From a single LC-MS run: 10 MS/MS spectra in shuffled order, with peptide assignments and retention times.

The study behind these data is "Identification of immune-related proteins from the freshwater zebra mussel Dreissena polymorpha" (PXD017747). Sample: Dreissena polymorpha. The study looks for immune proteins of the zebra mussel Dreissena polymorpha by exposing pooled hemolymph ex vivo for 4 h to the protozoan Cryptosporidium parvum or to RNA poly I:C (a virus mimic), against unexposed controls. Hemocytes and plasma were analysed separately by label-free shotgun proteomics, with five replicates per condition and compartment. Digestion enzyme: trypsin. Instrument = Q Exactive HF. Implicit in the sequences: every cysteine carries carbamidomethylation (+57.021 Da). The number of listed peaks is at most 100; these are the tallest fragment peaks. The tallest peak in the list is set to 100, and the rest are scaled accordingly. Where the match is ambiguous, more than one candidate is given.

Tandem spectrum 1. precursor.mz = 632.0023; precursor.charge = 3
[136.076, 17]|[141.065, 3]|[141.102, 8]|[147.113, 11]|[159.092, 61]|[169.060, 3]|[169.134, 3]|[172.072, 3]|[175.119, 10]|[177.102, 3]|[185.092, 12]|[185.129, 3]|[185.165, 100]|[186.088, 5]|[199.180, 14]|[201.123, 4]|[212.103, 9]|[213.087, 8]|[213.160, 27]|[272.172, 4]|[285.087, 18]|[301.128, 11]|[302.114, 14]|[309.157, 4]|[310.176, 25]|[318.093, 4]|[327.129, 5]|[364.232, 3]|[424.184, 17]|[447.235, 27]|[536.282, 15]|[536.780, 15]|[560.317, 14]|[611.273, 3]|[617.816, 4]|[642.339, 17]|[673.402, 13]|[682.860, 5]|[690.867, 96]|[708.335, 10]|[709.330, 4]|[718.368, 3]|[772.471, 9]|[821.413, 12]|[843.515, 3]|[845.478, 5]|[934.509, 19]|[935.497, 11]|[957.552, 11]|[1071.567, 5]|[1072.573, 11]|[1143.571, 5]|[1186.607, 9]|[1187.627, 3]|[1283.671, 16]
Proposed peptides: {"VIWDPPNDGGAVILHYK": "99%"}
Annotation:
mz,ion
185.165,a2
690.867,y13++
159.092,immonium W
447.235,y3
213.160,b2
310.176,y2
642.339,y12++
136.076,immonium Y
424.184,int(DPPN)
1283.671,y12
560.317,y4
302.114,int(WD)
673.402,y5
185.092,int(DP-CO)
147.113,y1
1072.573,y10
301.128,int(HY)
957.552,y9
772.471,y6
212.103,int(PN)
213.087,int(DP)
327.129,int(PND)
186.088,int(GGA)
309.157,int(PPN)
364.232,int(ILH)
843.515,y7
Recorded at 69.8 min

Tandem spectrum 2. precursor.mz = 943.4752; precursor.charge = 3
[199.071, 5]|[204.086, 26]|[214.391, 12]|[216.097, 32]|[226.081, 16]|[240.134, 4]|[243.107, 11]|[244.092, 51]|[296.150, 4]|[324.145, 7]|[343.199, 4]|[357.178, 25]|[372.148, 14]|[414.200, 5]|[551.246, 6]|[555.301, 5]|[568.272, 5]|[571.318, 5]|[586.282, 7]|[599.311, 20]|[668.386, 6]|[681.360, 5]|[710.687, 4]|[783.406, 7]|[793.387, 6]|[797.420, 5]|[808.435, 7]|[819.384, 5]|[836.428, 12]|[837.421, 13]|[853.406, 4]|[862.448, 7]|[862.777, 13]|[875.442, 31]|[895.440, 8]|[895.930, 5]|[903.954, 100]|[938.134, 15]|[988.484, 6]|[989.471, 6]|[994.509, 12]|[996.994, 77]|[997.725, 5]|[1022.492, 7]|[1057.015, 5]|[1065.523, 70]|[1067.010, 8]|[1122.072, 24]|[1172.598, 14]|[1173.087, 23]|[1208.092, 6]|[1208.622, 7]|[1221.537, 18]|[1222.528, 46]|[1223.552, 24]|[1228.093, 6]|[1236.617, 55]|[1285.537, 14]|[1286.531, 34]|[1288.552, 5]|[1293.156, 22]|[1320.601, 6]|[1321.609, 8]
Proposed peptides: {"NEIGATLHWGPSPSQNRWELTHAAR": "99%"}
Annotation:
mz,ion
903.954,y16++
996.994,y17++
1065.523,y18++
1236.617,y22++
244.092,b2
216.097,a2
875.442,y15++
357.178,b3
1122.072,y19++
1293.156,y23++
226.081,b2-H2O
1172.598,y20++
862.777,y23+++ isotope
836.428,b8
994.509,a9
243.107,int(QN)
895.440,y16-NH3++
808.435,a8
1022.492,b9
862.448,y23+++
783.406,y13++
586.282,b6
324.145,int(HW)
1208.092,y21++
1228.093,y22-NH3++
668.386,y6
988.484,y17-NH3++
797.420,y7
555.301,y5
681.360,b7-H2O
568.272,b6-H2O
1057.015,y18-NH3++
414.200,b4
296.150,int(HW-CO)
343.199,int(IGAT)
Recorded at 55.2 min

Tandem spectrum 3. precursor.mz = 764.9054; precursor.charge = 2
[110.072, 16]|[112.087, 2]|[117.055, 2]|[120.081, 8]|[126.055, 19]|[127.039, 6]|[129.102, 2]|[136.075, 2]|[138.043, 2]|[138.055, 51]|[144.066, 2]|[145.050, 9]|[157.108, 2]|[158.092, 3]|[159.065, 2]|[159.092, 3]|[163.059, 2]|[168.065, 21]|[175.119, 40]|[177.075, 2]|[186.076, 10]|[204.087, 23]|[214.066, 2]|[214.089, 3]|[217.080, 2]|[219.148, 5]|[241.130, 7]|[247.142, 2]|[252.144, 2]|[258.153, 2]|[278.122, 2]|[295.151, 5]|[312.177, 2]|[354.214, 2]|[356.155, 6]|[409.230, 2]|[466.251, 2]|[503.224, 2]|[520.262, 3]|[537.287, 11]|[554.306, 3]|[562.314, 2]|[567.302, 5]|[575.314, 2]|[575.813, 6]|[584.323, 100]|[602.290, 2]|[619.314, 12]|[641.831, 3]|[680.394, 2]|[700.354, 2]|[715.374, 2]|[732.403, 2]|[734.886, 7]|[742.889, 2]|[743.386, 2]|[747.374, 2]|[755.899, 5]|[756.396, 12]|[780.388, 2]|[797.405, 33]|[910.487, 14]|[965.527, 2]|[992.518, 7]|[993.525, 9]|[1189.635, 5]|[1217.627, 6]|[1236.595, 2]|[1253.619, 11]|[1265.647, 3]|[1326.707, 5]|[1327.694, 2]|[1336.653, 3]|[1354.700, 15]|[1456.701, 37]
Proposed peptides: {"VFDTRLPYPGAHR": "99%"}
Annotation:
mz,ion
584.323,y10++
175.119,y1
797.405,y7
110.072,immonium H
1354.700,b12
910.487,y8
756.396,precursor-NH3++
619.314,b5
537.287,y5
120.081,immonium F
992.518,b8
575.813,y10-NH3++
1217.627,b11
1189.635,a11
219.148,a2
755.899,precursor-H2O++
295.151,y2-NH3
1265.647,y11-NH3
520.262,y5-NH3
158.092,y1-NH3
641.831,y11++
312.177,y2
715.374,y12++
700.354,y6
136.075,immonium Y
217.080,int(DT)
112.087,immonium R-NH3
732.403,b6
247.142,b2
575.314,y10-H2O++
780.388,y7-NH3
157.108,y1-H2O
602.290,b5-NH3
Recorded at 44.9 min

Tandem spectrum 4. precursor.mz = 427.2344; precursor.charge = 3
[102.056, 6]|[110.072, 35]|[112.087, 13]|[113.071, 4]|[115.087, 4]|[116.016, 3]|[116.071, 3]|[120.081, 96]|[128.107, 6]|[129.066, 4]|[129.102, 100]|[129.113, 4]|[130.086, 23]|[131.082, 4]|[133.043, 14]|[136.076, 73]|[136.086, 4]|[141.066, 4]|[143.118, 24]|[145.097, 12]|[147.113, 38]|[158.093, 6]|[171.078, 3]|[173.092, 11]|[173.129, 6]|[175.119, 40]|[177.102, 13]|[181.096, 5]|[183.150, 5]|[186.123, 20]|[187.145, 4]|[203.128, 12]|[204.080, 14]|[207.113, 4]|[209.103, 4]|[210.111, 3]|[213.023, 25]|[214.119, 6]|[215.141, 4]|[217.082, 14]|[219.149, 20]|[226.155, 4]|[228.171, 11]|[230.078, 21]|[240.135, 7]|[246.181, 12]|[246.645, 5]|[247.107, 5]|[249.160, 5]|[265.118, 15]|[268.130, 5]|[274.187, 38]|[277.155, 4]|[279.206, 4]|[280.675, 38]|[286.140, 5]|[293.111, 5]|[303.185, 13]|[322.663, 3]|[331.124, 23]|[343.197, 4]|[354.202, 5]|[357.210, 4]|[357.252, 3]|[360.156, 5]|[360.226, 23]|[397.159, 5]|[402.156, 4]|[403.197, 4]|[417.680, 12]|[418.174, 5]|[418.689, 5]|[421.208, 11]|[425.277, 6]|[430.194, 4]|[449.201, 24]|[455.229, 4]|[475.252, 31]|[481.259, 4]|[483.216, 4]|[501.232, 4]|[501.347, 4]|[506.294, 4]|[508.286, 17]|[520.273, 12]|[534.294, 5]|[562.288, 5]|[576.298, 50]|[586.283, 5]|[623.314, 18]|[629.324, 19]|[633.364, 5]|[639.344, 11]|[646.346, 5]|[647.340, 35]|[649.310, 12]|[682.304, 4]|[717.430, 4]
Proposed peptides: {"VKEYLATDNVK": "99%"}
Annotation:
mz,ion
129.102,y1-H2O
136.076,immonium Y
576.298,y5
147.113,y1
647.340,y6
475.252,y4
331.124,int(TDN)
130.086,y1-NH3
360.226,y3
629.324,y6-H2O
246.181,y2
520.273,b4
228.171,b2
421.208,int(KEY)
102.056,immonium E
633.364,b5
534.294,int(KEYL)
357.210,b3
343.197,y3-NH3
403.197,int(KEY-H2O)
430.194,int(TDNV)
Recorded at 29.5 min

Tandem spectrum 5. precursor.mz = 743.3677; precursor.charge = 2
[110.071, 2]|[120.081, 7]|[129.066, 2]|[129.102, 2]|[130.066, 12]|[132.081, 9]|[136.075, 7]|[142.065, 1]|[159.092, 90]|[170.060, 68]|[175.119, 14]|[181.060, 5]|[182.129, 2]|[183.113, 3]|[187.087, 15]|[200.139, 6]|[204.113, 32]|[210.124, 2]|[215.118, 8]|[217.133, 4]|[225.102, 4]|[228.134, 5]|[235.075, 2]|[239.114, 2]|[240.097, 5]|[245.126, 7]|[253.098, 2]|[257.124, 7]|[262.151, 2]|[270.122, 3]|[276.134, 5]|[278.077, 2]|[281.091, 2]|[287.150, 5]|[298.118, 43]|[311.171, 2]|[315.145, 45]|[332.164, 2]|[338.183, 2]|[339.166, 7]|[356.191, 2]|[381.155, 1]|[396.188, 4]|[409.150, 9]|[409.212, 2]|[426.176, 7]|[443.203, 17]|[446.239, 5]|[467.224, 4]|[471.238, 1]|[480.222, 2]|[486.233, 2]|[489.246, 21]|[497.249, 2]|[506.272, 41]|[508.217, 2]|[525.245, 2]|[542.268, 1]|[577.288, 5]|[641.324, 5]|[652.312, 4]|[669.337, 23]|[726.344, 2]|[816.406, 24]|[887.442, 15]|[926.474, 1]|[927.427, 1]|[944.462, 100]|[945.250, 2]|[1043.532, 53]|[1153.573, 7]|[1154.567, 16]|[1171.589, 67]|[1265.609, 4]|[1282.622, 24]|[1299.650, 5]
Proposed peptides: {"WQQVGAFYPFSR": "99%"}
Annotation:
mz,ion
944.462,y8
159.092,immonium W
1171.589,y10
1043.532,y9
315.145,b2
298.118,b2-NH3
506.272,y4
1282.622,y11-NH3
816.406,y6
669.337,y5
489.246,y4-NH3
443.203,b3
1154.567,y10-NH3
887.442,y7
175.119,y1
120.081,immonium F
426.176,b3-NH3
1153.573,y10-H2O
257.124,int(QQ)
136.075,immonium Y
245.126,y2-NH3
200.139,int(QV-CO)
641.324,y11-H2O++
228.134,int(QV)
287.150,a2
1299.650,y11
577.288,y10-H2O++
276.134,int(GAF)
262.151,y2
129.066,int(GA)
356.191,int(QQV)
525.245,b4-NH3
927.427,y8-NH3
542.268,b4
Recorded at 76.8 min

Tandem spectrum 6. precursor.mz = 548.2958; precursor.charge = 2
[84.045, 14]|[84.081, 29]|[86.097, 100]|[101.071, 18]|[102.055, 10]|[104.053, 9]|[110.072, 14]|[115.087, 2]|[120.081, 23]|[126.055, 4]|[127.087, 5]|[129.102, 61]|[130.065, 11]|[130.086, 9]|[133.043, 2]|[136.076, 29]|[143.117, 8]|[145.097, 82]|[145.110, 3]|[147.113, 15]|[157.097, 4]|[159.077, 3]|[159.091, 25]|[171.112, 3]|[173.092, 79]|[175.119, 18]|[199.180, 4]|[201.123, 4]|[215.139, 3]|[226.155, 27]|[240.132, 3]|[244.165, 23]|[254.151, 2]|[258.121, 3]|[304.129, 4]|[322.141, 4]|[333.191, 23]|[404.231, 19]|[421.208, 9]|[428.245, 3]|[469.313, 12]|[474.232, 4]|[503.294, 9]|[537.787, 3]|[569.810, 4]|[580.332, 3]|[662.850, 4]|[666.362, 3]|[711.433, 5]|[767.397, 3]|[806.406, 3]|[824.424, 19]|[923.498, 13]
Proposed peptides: {"TAVGTYVAWK": "99%"}
Annotation:
mz,ion
145.097,a2
173.092,b2
129.102,y1-H2O
84.081,immonium K-NH3
136.076,immonium Y
159.091,immonium W
333.191,y2
244.165,a3
824.424,y7
404.231,y3
147.113,y1
923.498,y8
421.208,int(VGTY)
503.294,y4
130.086,y1-NH3
143.117,int(AV-CO)
157.097,int(VG)
304.129,int(GTY-H2O)
322.141,int(GTY)
666.362,y5
159.077,int(GT)
171.112,int(AV)
258.121,int(AW)
254.151,b3-H2O
Recorded at 53.5 min

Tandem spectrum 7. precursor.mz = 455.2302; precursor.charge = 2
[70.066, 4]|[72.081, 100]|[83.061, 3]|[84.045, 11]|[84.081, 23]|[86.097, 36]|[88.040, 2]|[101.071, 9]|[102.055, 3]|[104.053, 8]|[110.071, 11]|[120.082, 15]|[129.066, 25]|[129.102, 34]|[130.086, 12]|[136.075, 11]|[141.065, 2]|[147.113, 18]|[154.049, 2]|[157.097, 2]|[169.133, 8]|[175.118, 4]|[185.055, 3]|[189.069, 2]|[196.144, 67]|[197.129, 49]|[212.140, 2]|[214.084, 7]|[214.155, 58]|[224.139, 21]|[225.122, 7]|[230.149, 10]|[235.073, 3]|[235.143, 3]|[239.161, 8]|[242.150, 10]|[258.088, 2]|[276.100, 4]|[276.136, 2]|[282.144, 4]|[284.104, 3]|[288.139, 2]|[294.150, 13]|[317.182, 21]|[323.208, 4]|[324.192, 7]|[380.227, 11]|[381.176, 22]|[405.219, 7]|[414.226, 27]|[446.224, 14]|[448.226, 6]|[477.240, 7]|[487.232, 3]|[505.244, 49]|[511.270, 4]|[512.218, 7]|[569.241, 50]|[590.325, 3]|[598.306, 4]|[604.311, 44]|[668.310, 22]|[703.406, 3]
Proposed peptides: {"QIVGMSM(ox)K": "99%"}
Annotation:
mz,ion
72.081,immonium V
214.155,a2
569.241,y5
505.244,y5-CH4SO
604.311,y6-CH4SO
86.097,immonium L/I
129.102,y1-H2O
84.081,immonium K-NH3
668.310,y6
381.176,y3
317.182,y3-CH4SO
224.139,b2-H2O
147.113,y1
446.224,precursor-H2O++
294.150,y2
130.086,y1-NH3
84.045,immonium Q-NH3
380.227,b4-H2O
242.150,b2
230.149,y2-CH4SO
101.071,a1
104.053,immonium M
225.122,b2-NH3
324.192,b3-NH3
512.218,y4
323.208,b3-H2O
598.306,b6-H2O
511.270,b5-H2O
276.100,int(GMS)
235.073,int(SM(ox))
157.097,int(VG)
276.136,y2-H2O
189.069,int(GM)
288.139,int(VGM)
258.088,int(GMS-H2O)
Recorded at 28.7 min

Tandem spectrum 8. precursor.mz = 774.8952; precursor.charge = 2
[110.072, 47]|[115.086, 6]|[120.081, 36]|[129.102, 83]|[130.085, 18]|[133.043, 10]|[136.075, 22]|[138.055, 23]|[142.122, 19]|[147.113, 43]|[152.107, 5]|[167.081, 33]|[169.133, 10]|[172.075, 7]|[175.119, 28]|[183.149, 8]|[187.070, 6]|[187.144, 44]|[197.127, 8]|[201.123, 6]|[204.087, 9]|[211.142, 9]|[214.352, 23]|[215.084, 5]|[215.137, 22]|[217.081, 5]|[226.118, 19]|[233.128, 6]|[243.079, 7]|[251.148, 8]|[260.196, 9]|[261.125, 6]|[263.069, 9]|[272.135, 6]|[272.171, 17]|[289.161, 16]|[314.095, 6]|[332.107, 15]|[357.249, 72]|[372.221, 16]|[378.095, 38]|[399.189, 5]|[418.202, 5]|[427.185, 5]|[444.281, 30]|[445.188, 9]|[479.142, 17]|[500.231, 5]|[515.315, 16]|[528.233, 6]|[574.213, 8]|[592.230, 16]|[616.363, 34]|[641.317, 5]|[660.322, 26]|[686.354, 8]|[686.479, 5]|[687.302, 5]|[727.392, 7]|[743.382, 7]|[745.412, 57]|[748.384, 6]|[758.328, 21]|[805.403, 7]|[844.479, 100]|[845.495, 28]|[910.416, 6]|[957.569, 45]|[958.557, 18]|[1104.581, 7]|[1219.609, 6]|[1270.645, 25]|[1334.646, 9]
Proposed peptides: {"LTDDM(ox)IVETASPLK": "99%"}
Annotation:
mz,ion
844.479,y8
129.102,y1-H2O
357.249,y3
745.412,y7
957.569,y9
187.144,a2
147.113,y1
378.095,int(DDM(ox))
616.363,y6
444.281,y4
1270.645,y12-CH4SO
215.137,b2
130.085,y1-NH3
479.142,int(TDDM(ox))
515.315,y5
592.230,b5
332.107,int(TDD)
263.069,int(DM(ox))
211.142,int(PL)
1334.646,y12
445.188,b4
260.196,y2
183.149,int(PL-CO)
197.127,b2-H2O
574.213,b5-H2O
1104.581,y10
727.392,y7-H2O
1219.609,y11
261.125,int(M(ox)I)
314.095,int(TDD-H2O)
687.302,b6-H2O
217.081,int(TD)
427.185,b4-H2O
Recorded at 60.4 min

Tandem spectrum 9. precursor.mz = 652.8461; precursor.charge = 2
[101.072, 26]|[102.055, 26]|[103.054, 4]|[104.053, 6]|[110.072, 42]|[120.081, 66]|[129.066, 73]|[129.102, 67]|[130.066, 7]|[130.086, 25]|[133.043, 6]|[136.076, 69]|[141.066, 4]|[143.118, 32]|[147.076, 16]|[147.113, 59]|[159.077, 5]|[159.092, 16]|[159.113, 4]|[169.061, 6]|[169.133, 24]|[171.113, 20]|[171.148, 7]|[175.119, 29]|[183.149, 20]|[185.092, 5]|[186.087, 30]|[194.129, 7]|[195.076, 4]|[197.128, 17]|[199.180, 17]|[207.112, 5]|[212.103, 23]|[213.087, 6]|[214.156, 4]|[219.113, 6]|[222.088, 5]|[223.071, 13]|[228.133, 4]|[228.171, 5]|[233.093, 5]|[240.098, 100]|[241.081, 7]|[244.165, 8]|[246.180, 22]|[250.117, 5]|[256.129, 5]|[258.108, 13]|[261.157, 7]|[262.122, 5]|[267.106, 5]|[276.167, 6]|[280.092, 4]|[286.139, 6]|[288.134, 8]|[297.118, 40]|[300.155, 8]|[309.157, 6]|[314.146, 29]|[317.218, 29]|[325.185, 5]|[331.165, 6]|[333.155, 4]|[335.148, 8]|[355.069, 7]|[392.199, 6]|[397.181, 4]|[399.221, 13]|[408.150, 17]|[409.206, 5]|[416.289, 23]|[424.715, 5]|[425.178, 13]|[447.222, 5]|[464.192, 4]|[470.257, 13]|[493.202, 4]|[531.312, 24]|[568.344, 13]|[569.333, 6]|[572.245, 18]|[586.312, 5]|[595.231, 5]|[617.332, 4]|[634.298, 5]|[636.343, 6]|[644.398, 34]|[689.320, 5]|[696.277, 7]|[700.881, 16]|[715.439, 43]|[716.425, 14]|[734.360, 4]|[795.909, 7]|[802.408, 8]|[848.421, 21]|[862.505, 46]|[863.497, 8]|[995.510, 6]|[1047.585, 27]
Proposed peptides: {"EQGQFALDVAVK": "99%"}
Annotation:
mz,ion
240.098,b2-H2O
129.102,y1-H2O
120.081,immonium F
147.113,y1
862.505,y8
715.439,y7
297.118,b3-H2O
644.398,y6
317.218,y3
314.146,int(QGQ)
1047.585,y10
101.072,immonium Q
102.055,a1
130.086,y1-NH3
531.312,y5
416.289,y4
246.180,y2
572.245,b5-H2O
258.108,b2
399.221,int(ALDV)
425.178,b4-H2O
300.155,int(ALD)
241.081,b2-NH3
286.139,int(DVA)
447.222,int(FALD)
228.171,y2-H2O
333.155,int(GQF)
Recorded at 61.5 min

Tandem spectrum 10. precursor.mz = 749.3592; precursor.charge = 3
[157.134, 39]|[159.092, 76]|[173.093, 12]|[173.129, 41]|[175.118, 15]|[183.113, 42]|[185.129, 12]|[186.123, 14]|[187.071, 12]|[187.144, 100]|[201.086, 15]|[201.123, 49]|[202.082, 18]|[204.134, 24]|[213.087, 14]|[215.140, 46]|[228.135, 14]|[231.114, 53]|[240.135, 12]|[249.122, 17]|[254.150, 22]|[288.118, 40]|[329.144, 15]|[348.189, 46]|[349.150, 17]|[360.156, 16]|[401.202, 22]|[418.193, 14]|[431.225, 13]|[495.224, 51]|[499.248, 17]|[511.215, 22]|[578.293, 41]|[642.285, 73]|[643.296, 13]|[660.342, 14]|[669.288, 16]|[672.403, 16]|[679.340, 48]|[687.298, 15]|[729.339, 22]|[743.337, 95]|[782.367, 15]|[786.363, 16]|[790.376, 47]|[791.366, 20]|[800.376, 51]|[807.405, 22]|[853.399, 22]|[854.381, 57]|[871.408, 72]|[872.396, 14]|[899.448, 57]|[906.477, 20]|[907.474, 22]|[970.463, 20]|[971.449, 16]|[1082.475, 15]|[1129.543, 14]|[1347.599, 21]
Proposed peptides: {"ISAEGGVDAVFTEVQTFM(ox)NSK": "99%"}
Annotation:
mz,ion
743.337,y6
642.285,y5
871.408,y7
899.448,b10
854.381,y7-NH3
231.114,int(FT-H2O)
800.376,b9
495.224,y4
201.123,b2
679.340,y6-CH4SO
348.189,y3
183.113,b2-H2O
578.293,y5-CH4SO
173.129,a2
288.118,int(SAE)
729.339,b8
401.202,b4
254.150,b3-H2O
853.399,y7-H2O
1347.599,y11
970.463,y8
202.082,int(NS)
249.122,int(FT)
1082.475,y9-NH3
201.086,int(AE)
782.367,b9-H2O
329.144,int(GGVD)
1129.543,b12-H2O
228.135,int(VQ)
431.225,y4-CH4SO
187.071,int(EG)
173.093,int(AE-CO)
Recorded at 83.5 min